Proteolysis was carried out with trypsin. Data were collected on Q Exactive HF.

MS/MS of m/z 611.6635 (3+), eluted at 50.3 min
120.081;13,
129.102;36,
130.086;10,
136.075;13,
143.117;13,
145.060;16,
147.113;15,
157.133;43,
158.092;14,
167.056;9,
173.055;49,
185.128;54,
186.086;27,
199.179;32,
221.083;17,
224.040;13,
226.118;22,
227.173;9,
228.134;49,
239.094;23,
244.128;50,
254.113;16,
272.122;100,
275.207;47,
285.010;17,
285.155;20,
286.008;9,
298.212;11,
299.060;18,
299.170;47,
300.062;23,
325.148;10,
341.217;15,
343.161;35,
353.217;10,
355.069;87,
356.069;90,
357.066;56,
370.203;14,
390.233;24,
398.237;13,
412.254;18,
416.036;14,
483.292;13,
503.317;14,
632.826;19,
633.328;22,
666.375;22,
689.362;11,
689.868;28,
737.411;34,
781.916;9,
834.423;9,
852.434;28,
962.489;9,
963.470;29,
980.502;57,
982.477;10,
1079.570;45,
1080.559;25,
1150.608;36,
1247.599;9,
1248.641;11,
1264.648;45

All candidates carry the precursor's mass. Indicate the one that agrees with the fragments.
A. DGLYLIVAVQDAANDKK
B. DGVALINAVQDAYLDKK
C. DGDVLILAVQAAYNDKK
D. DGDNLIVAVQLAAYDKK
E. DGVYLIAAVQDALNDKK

B fits best. b and y ions that find a matching peak: 4 for A, 16 for B, 4 for C, 4 for D and 5 for E.

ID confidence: 0.99
Annotation:
- 129.102: y1-18
- 130.086: y1-17
- 136.075: imm. Y
- 145.060: a2
- 147.113: y1
- 157.133: internal-AL-28
- 158.092: internal-NA-28
- 173.055: b2
- 185.128: internal-AL
- 186.086: internal-NA
- 199.179: internal-LI-28
- 227.173: internal-LI
- 228.134: internal-IN
- 244.128: a3
- 254.113: b3-18
- 272.122: b3
- 275.207: y2
- 285.155: internal-NAV
- 298.212: internal-ALI
- 299.170: internal-INA
- 325.148: b4-18
- 341.217: internal-LIN
- 343.161: b4
- 390.233: y3
- 398.237: internal-INAV
- 412.254: internal-ALIN
- 503.317: y4
- 632.826: y11^2+
- 633.328: y11^2+ isotope
- 666.375: y5
- 689.362: y12^2+
- 737.411: y6
- 834.423: y7-18
- 852.434: y7
- 962.489: y8-18
- 963.470: y8-17
- 980.502: y8
- 1079.570: y9
- 1150.608: y10
- 1264.648: y11